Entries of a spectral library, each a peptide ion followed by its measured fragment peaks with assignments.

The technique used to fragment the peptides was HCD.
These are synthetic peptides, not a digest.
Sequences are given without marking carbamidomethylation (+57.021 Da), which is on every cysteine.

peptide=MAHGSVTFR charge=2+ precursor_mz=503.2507
<pre>
	mz:110.071 i:0.645 annotation:imm(H)
	mz:120.081 i:0.056 annotation:imm(F)
	mz:129.102 i:0.084
	mz:130.069 i:0.049
	mz:147.113 i:0.067
	mz:158.092 i:0.052 annotation:y1-NH3
	mz:175.091 i:0.081 annotation:a2
	mz:175.119 i:0.171 annotation:y1
	mz:195.088 i:0.114 annotation:int HG
	mz:197.129 i:0.112
	mz:201.123 i:0.042 annotation:int VT
	mz:209.104 i:0.112 annotation:int AH
	mz:215.139 i:0.196
	mz:217.082 i:0.042
	mz:229.118 i:0.044
	mz:241.082 i:0.043
	mz:258.145 i:0.069
	mz:259.093 i:0.045
	mz:276.156 i:0.067
	mz:288.202 i:0.068
	mz:305.161 i:0.059 annotation:y2-NH3
	mz:322.133 i:0.070 annotation:b3-H2O
	mz:340.145 i:0.078 annotation:b3
	mz:393.206 i:0.102 annotation:y7-H2O^2
	mz:402.212 i:0.476 annotation:y7^2
	mz:406.207 i:0.050 annotation:y3-NH3
	mz:407.204 i:0.048
	mz:420.212 i:0.110
	mz:423.236 i:0.044 annotation:y3
	mz:522.304 i:0.050 annotation:y4
	mz:534.241 i:0.068
	mz:609.336 i:0.187 annotation:y5
	mz:645.267 i:0.054
	mz:648.348 i:0.056 annotation:y6-H2O
	mz:653.342 i:0.040
	mz:663.282 i:0.109
	mz:666.357 i:1.000 annotation:y6
	mz:762.352 i:0.095
	mz:803.416 i:0.124 annotation:y7
	mz:874.456 i:0.045 annotation:y8
</pre>
Conf.: very high, 99%

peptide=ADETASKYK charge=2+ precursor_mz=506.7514
<pre>
	mz:110.071 i:0.154
	mz:129.102 i:0.367 annotation:y1-H2O
	mz:130.086 i:0.239 annotation:y1-NH3
	mz:136.076 i:0.130 annotation:imm(Y)
	mz:147.113 i:0.602 annotation:y1
	mz:159.076 i:0.162 annotation:a2
	mz:187.071 i:0.371 annotation:b2
	mz:223.155 i:0.096
	mz:258.145 i:0.174
	mz:276.156 i:0.161
	mz:277.155 i:0.108
	mz:316.114 i:0.125 annotation:b3
	mz:343.158 i:0.124 annotation:b7-H2O^2
	mz:404.714 i:0.428 annotation:y7-H2O^2
	mz:413.719 i:0.293 annotation:y7^2
	mz:418.228 i:0.112
	mz:471.233 i:0.366 annotation:y8^2
	mz:497.753 i:0.544
	mz:498.251 i:0.561
	mz:498.742 i:0.174
	mz:525.304 i:0.217 annotation:y4
	mz:596.358 i:0.267
	mz:597.343 i:0.096
	mz:601.330 i:0.181
	mz:667.317 i:0.191
	mz:694.335 i:0.102
	mz:697.388 i:0.483 annotation:y6
	mz:712.364 i:0.131
	mz:738.356 i:0.613
	mz:762.340 i:0.126
	mz:826.428 i:0.363 annotation:y7
	mz:827.420 i:0.144
	mz:839.407 i:0.162
	mz:866.388 i:0.128 annotation:b8
	mz:867.399 i:1.000
	mz:875.427 i:0.118
	mz:885.408 i:0.142
	mz:913.435 i:0.173
	mz:914.426 i:0.105
	mz:941.440 i:0.158
</pre>
Conf.: very high, 99%

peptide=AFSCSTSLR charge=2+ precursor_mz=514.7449
<pre>
	mz:110.071 i:0.081
	mz:120.081 i:0.220 annotation:imm(F)
	mz:136.076 i:0.037
	mz:175.119 i:0.057 annotation:y1
	mz:191.118 i:0.666 annotation:a2
	mz:219.113 i:0.321 annotation:b2
	mz:220.076 i:0.022 annotation:int SC-CO
	mz:235.108 i:0.025 annotation:int FS
	mz:239.114 i:0.022
	mz:248.070 i:0.080 annotation:int SC
	mz:267.109 i:0.074
	mz:306.145 i:0.071 annotation:b3
	mz:351.182 i:0.129
	mz:362.176 i:0.055 annotation:y6^2
	mz:375.235 i:0.054 annotation:y3
	mz:396.687 i:0.105 annotation:y7-H2O^2
	mz:405.692 i:0.159 annotation:y7^2
	mz:421.262 i:0.030
	mz:446.203 i:0.025
	mz:448.165 i:0.020 annotation:b4-H2O
	mz:470.221 i:0.076 annotation:y8-H2O^2
	mz:476.283 i:0.106 annotation:y4
	mz:479.227 i:0.103 annotation:y8^2
	mz:482.764 i:0.474
	mz:484.219 i:0.026
	mz:496.747 i:0.026
	mz:497.228 i:0.019
	mz:505.741 i:0.227 annotation:parent-H2O^2
	mz:536.272 i:0.042
	mz:563.315 i:0.347 annotation:y5
	mz:698.420 i:0.034
	mz:723.346 i:0.248 annotation:y6
	mz:750.368 i:0.023
	mz:762.418 i:0.063
	mz:792.366 i:0.036 annotation:y7-H2O
	mz:799.390 i:0.019
	mz:810.377 i:1.000 annotation:y7
	mz:827.455 i:0.041
	mz:865.394 i:0.020
	mz:891.459 i:0.065
</pre>
Conf.: very high, 99%

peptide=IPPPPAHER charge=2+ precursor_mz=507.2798
<pre>
	mz:110.071 i:0.024 annotation:imm(H)
	mz:126.055 i:0.177
	mz:129.102 i:0.018
	mz:155.154 i:0.020
	mz:167.118 i:0.046 annotation:int PP-CO
	mz:167.154 i:0.014
	mz:175.119 i:0.075 annotation:y1
	mz:183.149 i:0.239 annotation:a2
	mz:195.113 i:0.081 annotation:int PP
	mz:211.144 i:0.144 annotation:b2
	mz:274.186 i:0.013
	mz:304.161 i:0.014 annotation:y2
	mz:305.158 i:0.152 annotation:y5^2
	mz:306.154 i:0.012 annotation:int PAH
	mz:308.196 i:0.013 annotation:b3
	mz:353.685 i:0.490 annotation:y6^2
	mz:402.211 i:0.458 annotation:y7^2
	mz:441.219 i:0.021 annotation:y3
	mz:450.737 i:0.220 annotation:y8^2
	mz:450.812 i:0.014
	mz:500.258 i:0.022 annotation:int PPPAH
	mz:512.259 i:0.033 annotation:y4
	mz:532.250 i:0.022 annotation:int PPAHE
	mz:549.280 i:0.013
	mz:550.264 i:0.021
	mz:592.282 i:0.026 annotation:y5-NH3
	mz:609.309 i:0.322 annotation:y5
	mz:629.299 i:0.042 annotation:int PPPAHE
	mz:646.333 i:0.037
	mz:647.314 i:0.039
	mz:688.353 i:0.013 annotation:y6-H2O
	mz:689.338 i:0.033 annotation:y6-NH3
	mz:706.362 i:0.505 annotation:y6
	mz:726.368 i:0.013
	mz:743.384 i:0.037
	mz:744.377 i:0.014
	mz:785.405 i:0.016 annotation:y7-H2O
	mz:786.389 i:0.080 annotation:y7-NH3
	mz:803.415 i:1.000 annotation:y7
	mz:900.473 i:0.054 annotation:y8
</pre>
Conf.: very high, 99%